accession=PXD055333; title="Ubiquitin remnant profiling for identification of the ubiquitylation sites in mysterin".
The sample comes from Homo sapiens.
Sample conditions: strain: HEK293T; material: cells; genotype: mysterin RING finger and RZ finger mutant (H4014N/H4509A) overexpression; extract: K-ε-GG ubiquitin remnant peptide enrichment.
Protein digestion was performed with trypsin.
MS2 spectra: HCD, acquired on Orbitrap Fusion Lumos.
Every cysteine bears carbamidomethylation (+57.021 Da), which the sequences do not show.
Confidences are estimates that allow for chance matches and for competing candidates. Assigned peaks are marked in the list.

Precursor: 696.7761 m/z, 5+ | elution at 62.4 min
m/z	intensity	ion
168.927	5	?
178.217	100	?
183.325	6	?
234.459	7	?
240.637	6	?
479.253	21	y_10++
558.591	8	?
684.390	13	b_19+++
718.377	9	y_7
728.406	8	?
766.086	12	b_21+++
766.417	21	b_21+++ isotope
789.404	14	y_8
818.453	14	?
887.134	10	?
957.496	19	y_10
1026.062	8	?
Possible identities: {"LLAHVRPPVSK(+114.04)SGSHTVAVMNVGAPAAGMNAAVR": 0.60}
Precursor neutral mass: 3478.844 Da